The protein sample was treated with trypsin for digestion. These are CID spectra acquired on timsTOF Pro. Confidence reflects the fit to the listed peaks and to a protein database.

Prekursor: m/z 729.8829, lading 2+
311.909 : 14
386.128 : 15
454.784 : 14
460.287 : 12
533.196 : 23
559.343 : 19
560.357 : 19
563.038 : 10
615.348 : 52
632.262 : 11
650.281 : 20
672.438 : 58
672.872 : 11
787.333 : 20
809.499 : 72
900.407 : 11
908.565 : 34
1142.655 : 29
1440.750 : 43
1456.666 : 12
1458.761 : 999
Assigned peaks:
460.287	y4
672.438	y6 +LV
809.499	y7 +H
908.565	y8 +V
454.784	y8^2+
1142.655	y10 +SF
615.348	y11^2+ +S
672.872	y12^2+ +D
650.281	b6
787.333	b7 +H
900.407	b8 +L
386.128	b4-H2O
533.196	b5-H2O
632.262	b6-H2O
1458.761	p
Proposed peptide: NDSSFVHLVTALR 99%
Formula: C64H103N19O20
Monoisotopic mass: 1457.7627 Da
Precursor mass error: -7.8 ppm
Share of listed intensity explained: 92%
Termini: one end was not made by the enzyme
Order not fixed by the main ion series: S4-F5, T10-R13